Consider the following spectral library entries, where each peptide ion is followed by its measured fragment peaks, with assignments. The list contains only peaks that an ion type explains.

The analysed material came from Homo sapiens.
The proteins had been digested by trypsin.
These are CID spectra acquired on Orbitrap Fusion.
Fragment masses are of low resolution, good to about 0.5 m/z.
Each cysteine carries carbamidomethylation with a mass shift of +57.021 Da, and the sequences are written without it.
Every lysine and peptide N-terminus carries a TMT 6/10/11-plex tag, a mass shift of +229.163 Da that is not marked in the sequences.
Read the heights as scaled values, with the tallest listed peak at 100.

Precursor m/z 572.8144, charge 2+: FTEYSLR
175.13	14	y1
460.27	27	b2-H2O
478.28	13	b2
538.33	89	y4
539.37	12	y4 iso1
563.92	100	parent-H2O^2
607.27	74	b3
608.35	11	b3 iso1
768.28	25	y6
769.26	12	y6 iso1
770.35	29	b4
839.30	21	b5-H2O
857.29	48	b5
952.45	22	b6-H2O
970.33	33	b6
Match confidence: 99%

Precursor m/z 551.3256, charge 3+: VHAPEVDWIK
376.27	47	y1
377.28	10	y1 iso1
382.19	10	b5^2
431.74	10	b6^2
466.35	3	b2
489.57	100	b7^2
537.20	16	b3
538.25	6	b3 iso1
582.54	53	b8^2
639.13	39	b9^2
675.31	14	y3
676.34	7	y3 iso1
790.22	7	y4
889.32	3	y5
977.37	4	b7
Match confidence: 99%